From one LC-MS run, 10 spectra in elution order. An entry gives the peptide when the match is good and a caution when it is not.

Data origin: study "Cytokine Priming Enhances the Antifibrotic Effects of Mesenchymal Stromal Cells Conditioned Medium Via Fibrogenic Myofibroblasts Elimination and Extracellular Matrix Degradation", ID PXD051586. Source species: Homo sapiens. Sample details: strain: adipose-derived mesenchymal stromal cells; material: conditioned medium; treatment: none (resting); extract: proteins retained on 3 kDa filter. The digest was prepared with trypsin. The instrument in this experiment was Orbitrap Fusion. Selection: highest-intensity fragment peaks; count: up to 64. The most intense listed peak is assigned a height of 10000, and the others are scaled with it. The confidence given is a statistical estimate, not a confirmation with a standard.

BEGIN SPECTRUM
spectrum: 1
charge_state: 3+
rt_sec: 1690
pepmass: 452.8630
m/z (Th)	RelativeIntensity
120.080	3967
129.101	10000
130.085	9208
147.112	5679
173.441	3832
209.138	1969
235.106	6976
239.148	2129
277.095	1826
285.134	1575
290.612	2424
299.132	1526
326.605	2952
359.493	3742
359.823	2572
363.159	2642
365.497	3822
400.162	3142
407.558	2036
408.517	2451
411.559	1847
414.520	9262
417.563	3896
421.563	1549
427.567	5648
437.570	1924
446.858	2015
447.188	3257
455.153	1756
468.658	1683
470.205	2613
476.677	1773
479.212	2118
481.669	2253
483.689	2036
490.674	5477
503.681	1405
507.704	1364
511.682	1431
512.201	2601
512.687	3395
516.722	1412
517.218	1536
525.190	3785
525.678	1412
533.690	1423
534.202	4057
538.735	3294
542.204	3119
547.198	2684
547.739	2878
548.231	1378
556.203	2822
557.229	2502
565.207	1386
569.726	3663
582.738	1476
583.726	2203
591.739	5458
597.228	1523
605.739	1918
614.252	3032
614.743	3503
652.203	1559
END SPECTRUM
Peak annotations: 120.080 (imm. F) | 129.101 (y1-H2O) | 130.085 (y1-NH3) | 147.112 (y1) | 235.106 (a2) | 326.605 (b5^2) | 365.497 (y9^3) | 400.162 (b3) | 414.520 (y10^3) | 446.858 (p-H2O^3) | 447.188 (p-NH3^3) | 455.153 (b7^2) | 470.205 (y8-H2O^2) | 479.212 (y8^2) | 538.735 (y9-H2O^2) | 547.198 (b9-H2O^2) | 547.739 (y9^2) | 556.203 (b9^2) | 597.228 (b10-NH3^2) | 605.739 (b10^2) | 652.203 (b5)
Candidate peptides: {"DFHVDEQTTVK plus a calcium ion in place of two protons (+37.947 Da), site not determined": "90%"}

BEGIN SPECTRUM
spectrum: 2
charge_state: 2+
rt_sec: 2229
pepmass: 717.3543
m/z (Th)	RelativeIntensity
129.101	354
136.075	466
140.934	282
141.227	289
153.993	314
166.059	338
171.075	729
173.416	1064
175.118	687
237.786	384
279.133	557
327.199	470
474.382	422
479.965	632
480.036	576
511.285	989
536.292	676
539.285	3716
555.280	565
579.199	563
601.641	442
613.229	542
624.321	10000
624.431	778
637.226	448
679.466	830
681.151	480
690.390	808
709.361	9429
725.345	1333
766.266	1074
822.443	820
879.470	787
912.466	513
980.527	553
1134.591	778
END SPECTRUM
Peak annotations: 171.075 (int P(ox)G) | 175.118 (y1) | 539.285 (y11^2) | 555.280 (y5) | 624.321 (y13^2) | 709.361 (y7) | 725.345 (b8) | 822.443 (y8) | 879.470 (y9) | 980.527 (y10) | 1134.591 (y12)
Candidate peptides: {"GEP(ox)GPTGLPGPPGER": "75%"}

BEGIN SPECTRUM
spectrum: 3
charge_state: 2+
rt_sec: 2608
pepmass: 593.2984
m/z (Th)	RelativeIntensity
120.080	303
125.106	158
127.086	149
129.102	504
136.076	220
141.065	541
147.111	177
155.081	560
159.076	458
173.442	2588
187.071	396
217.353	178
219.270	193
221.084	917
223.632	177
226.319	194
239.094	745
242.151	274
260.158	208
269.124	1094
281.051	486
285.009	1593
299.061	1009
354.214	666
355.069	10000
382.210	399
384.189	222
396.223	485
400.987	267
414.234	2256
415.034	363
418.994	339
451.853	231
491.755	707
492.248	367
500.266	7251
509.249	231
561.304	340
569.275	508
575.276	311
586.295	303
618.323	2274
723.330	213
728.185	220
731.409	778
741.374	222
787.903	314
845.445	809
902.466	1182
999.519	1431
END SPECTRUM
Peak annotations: 120.080 (imm. F) | 127.086 (int PG-CO) | 129.102 (y1-H2O) | 147.111 (y1) | 155.081 (int PG) | 159.076 (a2) | 187.071 (b2) | 242.151 (y2-H2O) | 260.158 (y2) | 269.124 (int PGN) | 382.210 (int PGNI) | 396.223 (y4-H2O) | 414.234 (y4) | 491.755 (y10-NH3^2) | 500.266 (y10^2) | 561.304 (y5) | 586.295 (int PGNIGF) | 618.323 (y6) | 731.409 (y7) | 845.445 (y8) | 902.466 (y9) | 999.519 (y10)
Candidate peptides: {"GEPGNIGFPGP(ox)K": "55%", "GEPGNIGFP(ox)GPK": "20%"}
These differ only in where the modification sits.

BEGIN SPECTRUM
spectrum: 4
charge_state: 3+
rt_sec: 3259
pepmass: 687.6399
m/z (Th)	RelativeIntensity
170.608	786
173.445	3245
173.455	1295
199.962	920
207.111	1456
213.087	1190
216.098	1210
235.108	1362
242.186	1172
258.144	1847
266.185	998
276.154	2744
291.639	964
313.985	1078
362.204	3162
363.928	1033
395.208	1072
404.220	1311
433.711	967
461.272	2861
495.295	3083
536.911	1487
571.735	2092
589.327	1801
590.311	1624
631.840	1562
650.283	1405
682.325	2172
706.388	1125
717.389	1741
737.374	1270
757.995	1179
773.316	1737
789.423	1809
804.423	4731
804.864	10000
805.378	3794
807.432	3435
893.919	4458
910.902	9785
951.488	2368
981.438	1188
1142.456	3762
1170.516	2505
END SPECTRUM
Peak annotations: 207.111 (a2) | 235.108 (b2) | 362.204 (y3) | 461.272 (y4) | 589.327 (y5) | 717.389 (y6) | 804.423 (y7) | 951.488 (y8)
Candidate peptides: {"FSGELNNEGC(cm)FSQQVNTK at M+1": "90%"}

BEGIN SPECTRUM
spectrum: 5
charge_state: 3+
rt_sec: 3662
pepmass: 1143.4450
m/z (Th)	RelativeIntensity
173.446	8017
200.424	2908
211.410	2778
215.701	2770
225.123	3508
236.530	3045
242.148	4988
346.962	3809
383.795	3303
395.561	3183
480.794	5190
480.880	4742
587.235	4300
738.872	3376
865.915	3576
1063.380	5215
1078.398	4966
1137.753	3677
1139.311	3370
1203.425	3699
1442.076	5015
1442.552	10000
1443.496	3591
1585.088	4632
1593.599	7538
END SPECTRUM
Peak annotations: 225.123 (b2-NH3) | 242.148 (b2) | 587.235 (y4) | 1078.398 (y9) | 1442.076 (y24^2) | 1585.088 (y27-NH3^2) | 1593.599 (y27^2)
Candidate peptides: {"IQC(cm)AAGYEQSEHNVC(cm)QDIDEC(cm)TAGTHNC(cm)R at M+1": "60%"}

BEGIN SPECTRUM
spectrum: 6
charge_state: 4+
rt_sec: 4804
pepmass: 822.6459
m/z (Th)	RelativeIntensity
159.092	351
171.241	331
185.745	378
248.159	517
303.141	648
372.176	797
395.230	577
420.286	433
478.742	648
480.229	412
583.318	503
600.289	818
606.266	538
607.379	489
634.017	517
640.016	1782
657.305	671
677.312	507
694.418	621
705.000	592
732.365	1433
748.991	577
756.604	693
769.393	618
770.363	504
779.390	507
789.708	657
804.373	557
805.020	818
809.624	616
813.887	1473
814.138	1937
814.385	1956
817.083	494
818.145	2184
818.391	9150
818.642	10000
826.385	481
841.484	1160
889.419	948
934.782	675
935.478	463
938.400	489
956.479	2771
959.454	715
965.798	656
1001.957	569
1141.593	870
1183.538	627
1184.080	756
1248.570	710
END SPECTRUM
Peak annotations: 248.159 (y2) | 303.141 (b5-H2O^2) | 395.230 (y3) | 606.266 (b5-NH3) | 607.379 (y5) | 640.016 (y16^3) | 677.312 (b6-NH3) | 694.418 (y6) | 770.363 (y19^3) | 818.145 (p-H2O^4) | 818.391 (p-NH3^4) | 818.642 (p-NH3^4 isotope) | 841.484 (y7) | 934.782 (y24^3) | 1141.593 (y10)
Candidate peptides: {"QQTQHAVEGDC(cm)DIHVLK(cm)QDGQFSVLFTK": "30%"}

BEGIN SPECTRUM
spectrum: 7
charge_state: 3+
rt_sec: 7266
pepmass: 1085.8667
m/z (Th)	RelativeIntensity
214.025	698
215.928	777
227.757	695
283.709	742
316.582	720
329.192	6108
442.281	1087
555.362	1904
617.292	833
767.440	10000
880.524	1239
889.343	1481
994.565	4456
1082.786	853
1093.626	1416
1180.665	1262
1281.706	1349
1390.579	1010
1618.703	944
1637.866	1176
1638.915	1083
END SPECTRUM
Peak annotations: 329.192 (y3) | 442.281 (y4) | 555.362 (y5) | 617.292 (int PQYLD) | 767.440 (y7) | 880.524 (y8) | 889.343 (b8) | 994.565 (y9) | 1093.626 (y10) | 1180.665 (y11) | 1281.706 (y12) | 1390.579 (b12) | 1618.703 (b14) | 1637.866 (y16)
Candidate peptides: {"ELSEEGDEPQYLDLPSTATSVNIPDLLPGR": "90%"}

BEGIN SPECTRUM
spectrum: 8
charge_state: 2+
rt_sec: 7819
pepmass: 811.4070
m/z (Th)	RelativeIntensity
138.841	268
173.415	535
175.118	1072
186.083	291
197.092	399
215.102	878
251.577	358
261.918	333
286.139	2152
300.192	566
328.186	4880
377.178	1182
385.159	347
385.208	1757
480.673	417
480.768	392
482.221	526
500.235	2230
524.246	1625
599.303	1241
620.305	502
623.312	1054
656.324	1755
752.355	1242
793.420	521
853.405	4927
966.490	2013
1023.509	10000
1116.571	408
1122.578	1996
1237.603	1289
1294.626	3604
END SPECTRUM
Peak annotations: 175.118 (y1) | 197.092 (b2-H2O) | 215.102 (b2) | 286.139 (int LGD) | 300.192 (a3) | 328.186 (b3) | 377.178 (y3) | 385.208 (b4) | 482.221 (b5-H2O) | 500.235 (b5) | 524.246 (y4) | 599.303 (b6) | 623.312 (y5) | 656.324 (b7) | 752.355 (y6) | 853.405 (y7) | 966.490 (y8) | 1023.509 (y9) | 1122.578 (y10) | 1237.603 (y11) | 1294.626 (y12)
Candidate peptides: {"(fo)-SVLGDVGITEVFSDR": "85%", "S(fo)VLGDVGITEVFSDR": "5%"}
These differ only in where the modification sits.

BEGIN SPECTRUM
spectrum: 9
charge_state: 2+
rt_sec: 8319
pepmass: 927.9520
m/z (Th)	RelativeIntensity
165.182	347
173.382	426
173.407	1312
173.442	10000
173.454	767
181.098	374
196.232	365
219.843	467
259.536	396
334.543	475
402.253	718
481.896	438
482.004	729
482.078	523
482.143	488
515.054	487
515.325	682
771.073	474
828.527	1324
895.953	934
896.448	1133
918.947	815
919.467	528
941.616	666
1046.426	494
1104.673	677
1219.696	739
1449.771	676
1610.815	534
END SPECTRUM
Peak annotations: 181.098 (b2-CH4SO) | 402.253 (y3) | 515.325 (y4) | 828.527 (y7) | 895.953 (p-CH4SO^2) | 896.448 (p-CH4SO^2 isotope) | 918.947 (p-H2O^2) | 941.616 (y8) | 1104.673 (y9) | 1219.696 (y10) | 1449.771 (y12) | 1610.815 (y13)
Candidate peptides: {"M(ox)PC(cm)TEDYLSLILNRL": "75%", "MP(ox)C(cm)TEDYLSLILNRL": "25%"}
These differ only in where the modification sits.

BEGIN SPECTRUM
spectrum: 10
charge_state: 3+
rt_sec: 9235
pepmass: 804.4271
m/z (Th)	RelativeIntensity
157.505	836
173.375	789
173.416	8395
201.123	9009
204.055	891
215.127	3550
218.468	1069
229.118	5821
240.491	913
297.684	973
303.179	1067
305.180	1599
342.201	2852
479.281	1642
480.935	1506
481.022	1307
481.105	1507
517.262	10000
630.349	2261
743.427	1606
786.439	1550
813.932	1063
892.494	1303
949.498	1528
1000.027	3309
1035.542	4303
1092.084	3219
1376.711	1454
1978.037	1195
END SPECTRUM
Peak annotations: 201.123 (a2) | 229.118 (b2) | 305.180 (y3) | 342.201 (b3) | 517.262 (y5) | 630.349 (y6) | 743.427 (y7) | 813.932 (y14^2) | 949.498 (y17^2) | 1000.027 (y18^2) | 1035.542 (b10) | 1092.084 (y20^2) | 1376.711 (y12)
Candidate peptides: {"DILATN(deam)GVIHYIDELLIPDSAK": "80%"}